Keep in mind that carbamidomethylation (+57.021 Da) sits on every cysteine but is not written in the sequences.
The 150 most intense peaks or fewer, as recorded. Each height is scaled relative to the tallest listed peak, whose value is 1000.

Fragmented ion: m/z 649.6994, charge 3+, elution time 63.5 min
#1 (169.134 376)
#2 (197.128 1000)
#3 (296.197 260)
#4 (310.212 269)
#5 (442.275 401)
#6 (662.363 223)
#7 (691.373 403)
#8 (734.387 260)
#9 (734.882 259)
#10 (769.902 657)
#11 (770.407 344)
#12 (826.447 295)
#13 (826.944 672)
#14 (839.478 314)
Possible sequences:
- VPVIASGGAGAVEHFLPAVR [90%]
Molecular formula: C89H143N25O24 | Calculated monoisotopic mass: 1946.0738 Da | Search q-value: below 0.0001 | Organism: Amycolatopsis mediterranei | Residues the ladder does not order: V1-P2, S6-G7, G8-E13, H14-L16, P17-R20
Annotated peaks: a2 = 169.134; b2 = 197.128; b3 = 296.197; internal-PVI = 310.212; y4 = 442.275; y13^2 = 662.363; y15^2 = 734.387; y15^2 13C = 734.882; y16^2 = 769.902; y16^2 13C = 770.407; y17^2 = 826.447; y7 = 839.478

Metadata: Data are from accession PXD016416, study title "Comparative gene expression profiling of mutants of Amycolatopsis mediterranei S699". The origin of the sample is Amycolatopsis mediterranei S699. Proteome profiling compares wild type Amycolatopsis mediterranei S699 with the mutant DCO#34, which produces 24-desmethylrifamycin B, at 42 h and 96 h of growth to study how rifamycin and its analog are made. A strain that does not produce the analog serves as negative control. The sample: material: cells. Cleaved with trypsin. Mass spectrometer: Q Exactive.